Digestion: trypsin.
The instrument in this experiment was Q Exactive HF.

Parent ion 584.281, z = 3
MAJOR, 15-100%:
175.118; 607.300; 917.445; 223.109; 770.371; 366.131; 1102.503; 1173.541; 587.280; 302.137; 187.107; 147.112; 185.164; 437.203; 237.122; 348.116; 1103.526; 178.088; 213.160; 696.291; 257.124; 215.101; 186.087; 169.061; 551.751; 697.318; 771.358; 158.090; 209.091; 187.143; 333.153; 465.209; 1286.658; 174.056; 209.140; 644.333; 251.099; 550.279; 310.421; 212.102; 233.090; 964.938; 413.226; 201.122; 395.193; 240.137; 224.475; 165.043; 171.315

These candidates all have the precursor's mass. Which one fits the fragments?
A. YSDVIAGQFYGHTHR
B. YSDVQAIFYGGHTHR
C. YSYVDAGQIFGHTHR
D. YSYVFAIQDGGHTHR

Answer: A
b and y ions matched in the spectrum: 12 for A, 7 for B, 5 for C and 5 for D.

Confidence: near certain
Fragment assignments: 158.090 (y1-NH3), 175.118 (y1), 185.164 (int. VI-CO), 186.087 (int. GQ), 187.107 (int. DV-CO), 213.160 (int. VI), 215.101 (int. DV), 223.109 (a2), 233.090 (b2-H2O), 251.099 (b2), 257.124 (int. AGQ), 333.153 (int. GQF), 348.116 (b3-H2O), 366.131 (b3), 413.226 (y3), 550.279 (y4), 587.280 (y10++), 607.300 (y5), 770.371 (y6), 917.445 (y7), 1102.503 (y9), 1173.541 (y10), 1286.658 (y11)